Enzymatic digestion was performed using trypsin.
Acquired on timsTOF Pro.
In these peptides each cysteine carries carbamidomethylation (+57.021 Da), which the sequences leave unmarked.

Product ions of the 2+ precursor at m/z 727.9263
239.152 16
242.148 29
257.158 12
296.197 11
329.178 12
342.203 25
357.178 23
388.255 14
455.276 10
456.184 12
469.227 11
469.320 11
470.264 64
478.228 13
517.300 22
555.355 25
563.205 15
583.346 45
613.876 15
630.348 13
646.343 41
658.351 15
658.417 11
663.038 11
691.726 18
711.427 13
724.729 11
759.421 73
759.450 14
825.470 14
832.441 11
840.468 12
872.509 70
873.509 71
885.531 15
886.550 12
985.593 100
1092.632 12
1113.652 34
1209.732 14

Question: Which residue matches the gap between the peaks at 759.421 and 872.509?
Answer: The difference is 113.088, which corresponds to leucine or isoleucine (L/I), residue mass 113.084.

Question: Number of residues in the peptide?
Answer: 12 residues.

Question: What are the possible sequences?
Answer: IDIQLILEEIQK
Match confidence: 99%

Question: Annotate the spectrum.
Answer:
| m/z | ion |
|---|---|
| 985.59 | y8 |
| 759.42 | y6 |
| 873.51 | y7 iso1 |
| 872.51 | y7 |
| 470.26 | b4 |
| 583.35 | b5 |
| 646.34 | y5 |
| 1113.65 | y9 |
| 242.15 | int IQ |
| 555.36 | a5 |
| 342.20 | b3 |
| 357.18 | int DIQ |
| 517.30 | y4 |
| 613.88 | y10++ |
| 388.26 | y3 |